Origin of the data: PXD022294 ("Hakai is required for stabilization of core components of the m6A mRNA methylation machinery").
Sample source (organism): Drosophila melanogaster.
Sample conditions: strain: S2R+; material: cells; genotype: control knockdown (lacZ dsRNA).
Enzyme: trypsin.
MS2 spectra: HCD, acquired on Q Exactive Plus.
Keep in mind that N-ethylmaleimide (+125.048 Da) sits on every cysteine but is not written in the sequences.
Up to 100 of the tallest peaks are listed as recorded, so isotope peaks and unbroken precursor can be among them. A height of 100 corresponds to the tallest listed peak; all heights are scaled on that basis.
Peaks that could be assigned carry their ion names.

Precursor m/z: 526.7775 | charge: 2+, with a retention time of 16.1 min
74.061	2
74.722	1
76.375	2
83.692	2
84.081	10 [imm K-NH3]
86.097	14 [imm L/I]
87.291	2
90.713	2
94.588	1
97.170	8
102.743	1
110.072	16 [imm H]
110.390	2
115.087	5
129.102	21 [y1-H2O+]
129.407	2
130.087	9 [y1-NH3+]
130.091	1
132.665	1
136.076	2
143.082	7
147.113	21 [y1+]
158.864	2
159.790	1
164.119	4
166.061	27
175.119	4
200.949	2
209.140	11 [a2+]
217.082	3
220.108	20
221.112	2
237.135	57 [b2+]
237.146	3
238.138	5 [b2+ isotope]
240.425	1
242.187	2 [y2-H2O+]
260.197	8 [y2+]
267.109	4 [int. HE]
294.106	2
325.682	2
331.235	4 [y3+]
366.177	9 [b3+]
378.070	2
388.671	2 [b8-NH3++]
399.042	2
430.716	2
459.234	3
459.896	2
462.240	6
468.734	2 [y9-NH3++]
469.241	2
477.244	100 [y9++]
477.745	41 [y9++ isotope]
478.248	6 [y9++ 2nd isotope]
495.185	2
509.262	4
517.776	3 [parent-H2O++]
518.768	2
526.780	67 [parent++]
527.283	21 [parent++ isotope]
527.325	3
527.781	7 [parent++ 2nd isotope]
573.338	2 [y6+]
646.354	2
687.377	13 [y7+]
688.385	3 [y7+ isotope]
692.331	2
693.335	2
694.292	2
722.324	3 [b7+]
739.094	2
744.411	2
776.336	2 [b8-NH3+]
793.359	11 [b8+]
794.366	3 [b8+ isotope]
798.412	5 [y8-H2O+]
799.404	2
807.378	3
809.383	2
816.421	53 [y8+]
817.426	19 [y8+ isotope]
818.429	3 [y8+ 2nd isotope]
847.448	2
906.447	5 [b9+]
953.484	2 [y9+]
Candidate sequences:
1. VHENNAGALK (99%)
Chemical formula: C44H73N15O15
Calculated monoisotopic mass: 1051.5411 Da
Mass error: -0.6 ppm
Cleavages seen: 7 of 9
Protein's organism: Drosophila melanogaster
Residues the ladder does not order: N5-G7